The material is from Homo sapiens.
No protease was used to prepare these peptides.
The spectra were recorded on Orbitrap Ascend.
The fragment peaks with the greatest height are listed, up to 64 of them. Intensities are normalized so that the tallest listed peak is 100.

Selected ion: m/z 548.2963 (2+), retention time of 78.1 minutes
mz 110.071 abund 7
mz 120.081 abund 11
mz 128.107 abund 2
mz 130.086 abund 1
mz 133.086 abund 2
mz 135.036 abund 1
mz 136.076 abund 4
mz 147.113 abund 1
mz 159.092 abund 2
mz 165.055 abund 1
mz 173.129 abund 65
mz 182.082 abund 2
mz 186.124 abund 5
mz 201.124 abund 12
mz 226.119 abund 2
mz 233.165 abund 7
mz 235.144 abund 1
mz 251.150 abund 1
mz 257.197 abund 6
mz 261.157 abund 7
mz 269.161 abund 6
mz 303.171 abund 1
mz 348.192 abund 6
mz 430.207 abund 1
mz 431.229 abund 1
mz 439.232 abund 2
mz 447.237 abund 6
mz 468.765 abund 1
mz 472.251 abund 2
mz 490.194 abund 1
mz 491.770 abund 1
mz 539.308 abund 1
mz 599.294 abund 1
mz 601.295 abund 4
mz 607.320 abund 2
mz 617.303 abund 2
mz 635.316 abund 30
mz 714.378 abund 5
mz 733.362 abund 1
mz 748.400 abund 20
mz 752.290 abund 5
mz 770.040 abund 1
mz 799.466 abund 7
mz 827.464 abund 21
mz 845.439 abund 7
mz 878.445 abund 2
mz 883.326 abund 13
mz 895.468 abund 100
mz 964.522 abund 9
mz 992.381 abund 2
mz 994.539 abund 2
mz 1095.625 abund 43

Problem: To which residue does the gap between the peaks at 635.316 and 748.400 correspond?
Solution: Peak-to-peak difference 113.084; matches leucine or isoleucine (L/I), residue mass 113.084.

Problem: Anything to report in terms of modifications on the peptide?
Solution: No, none.

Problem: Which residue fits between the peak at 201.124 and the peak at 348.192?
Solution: Measured gap 147.068 versus residue mass 147.068: a match to phenylalanine (F).

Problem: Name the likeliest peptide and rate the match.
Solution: TVFLSTWNK (secure)

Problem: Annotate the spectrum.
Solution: immonium F at 120.08, y1-NH3 at 130.09, y1 at 147.11, immonium W at 159.09, a2 at 173.13, b2 at 201.12, y2 at 261.16, b3 at 348.19, y3-NH3 at 430.21, y7-H2O(2+) at 439.23, y3 at 447.24, y5-H2O at 617.30, y5 at 635.32, y6 at 748.40, y7-NH3 at 878.45, y7 at 895.47, y8 at 994.54